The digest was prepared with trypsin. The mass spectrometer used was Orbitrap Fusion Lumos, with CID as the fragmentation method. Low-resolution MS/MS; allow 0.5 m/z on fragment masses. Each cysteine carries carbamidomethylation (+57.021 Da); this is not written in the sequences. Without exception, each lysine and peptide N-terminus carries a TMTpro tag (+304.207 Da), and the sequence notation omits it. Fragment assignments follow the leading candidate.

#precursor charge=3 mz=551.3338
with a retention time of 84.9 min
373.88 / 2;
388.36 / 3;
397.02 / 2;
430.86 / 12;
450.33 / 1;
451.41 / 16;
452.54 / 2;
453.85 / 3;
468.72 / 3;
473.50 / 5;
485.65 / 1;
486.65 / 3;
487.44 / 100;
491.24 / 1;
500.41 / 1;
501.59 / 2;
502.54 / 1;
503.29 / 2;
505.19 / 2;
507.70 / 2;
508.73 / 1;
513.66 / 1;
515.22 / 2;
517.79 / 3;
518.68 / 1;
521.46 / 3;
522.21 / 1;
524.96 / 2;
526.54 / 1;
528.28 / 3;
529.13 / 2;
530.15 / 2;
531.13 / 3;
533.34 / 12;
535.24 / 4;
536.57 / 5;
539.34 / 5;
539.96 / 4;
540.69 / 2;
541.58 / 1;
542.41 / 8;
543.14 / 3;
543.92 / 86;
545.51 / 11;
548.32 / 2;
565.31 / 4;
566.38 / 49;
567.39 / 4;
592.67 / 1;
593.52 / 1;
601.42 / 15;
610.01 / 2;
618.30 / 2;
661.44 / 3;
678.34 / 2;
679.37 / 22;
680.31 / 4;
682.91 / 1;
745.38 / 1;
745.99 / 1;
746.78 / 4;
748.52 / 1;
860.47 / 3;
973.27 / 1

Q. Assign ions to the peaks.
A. 451.41 [y1], 566.38 [y2], 679.37 [y3], 397.02 [y4 2+], 453.85 [y5 2+], 505.19 [b2], 860.47 [b5], 430.86 [b5 2+], 487.44 [b6 2+], 543.92 [b7 2+], 601.42 [b8 2+], 548.32 [y2-H2O], 661.44 [y3-H2O], 545.51 [parent-H2O 3+], 452.54 [y1 isotope], 567.39 [y2 isotope], 680.31 [y3 isotope]

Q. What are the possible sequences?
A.
1) AEIQNLLDK | confident, 99%

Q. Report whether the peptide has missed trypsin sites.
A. The peptide contains none.

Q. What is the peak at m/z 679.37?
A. What appears at m/z 679.37 is y3, namely the last 3 residues (LDK), charge 1+.

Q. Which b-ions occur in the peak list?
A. b2, b5, b6, b7 and b8.